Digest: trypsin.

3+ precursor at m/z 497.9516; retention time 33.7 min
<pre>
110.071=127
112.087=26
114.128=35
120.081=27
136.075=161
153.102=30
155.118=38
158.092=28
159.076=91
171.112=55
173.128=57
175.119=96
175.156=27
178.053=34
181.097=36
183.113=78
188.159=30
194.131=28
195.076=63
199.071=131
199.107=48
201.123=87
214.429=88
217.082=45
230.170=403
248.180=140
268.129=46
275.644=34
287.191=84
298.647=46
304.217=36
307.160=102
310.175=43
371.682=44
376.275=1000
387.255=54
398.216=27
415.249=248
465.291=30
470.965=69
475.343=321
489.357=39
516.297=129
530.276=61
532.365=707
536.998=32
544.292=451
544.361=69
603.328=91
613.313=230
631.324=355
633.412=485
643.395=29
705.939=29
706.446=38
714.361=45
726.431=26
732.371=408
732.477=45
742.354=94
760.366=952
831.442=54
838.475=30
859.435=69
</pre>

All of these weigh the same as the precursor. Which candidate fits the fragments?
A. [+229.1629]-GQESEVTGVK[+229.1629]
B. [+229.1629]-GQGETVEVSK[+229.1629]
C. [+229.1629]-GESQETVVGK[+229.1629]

Best fit: A

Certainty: 99%
Annotation: {"376.275": "y1", "475.343": "y2", "532.365": "y3", "633.412": "y4", "732.477": "y5", "603.328": "y9 2+", "287.191": "b1", "415.249": "b2", "544.292": "b3", "631.324": "b4", "760.366": "b5", "859.435": "b6", "613.313": "b4-H2O", "742.354": "b5-H2O", "387.255": "a2", "516.297": "a3", "732.371": "a5", "831.442": "a6", "159.076": "int TG", "173.128": "int VT-CO", "183.113": "int VT-H2O", "199.071": "int ES-H2O", "201.123": "int VT", "217.082": "int ES", "230.170": "whole tag"}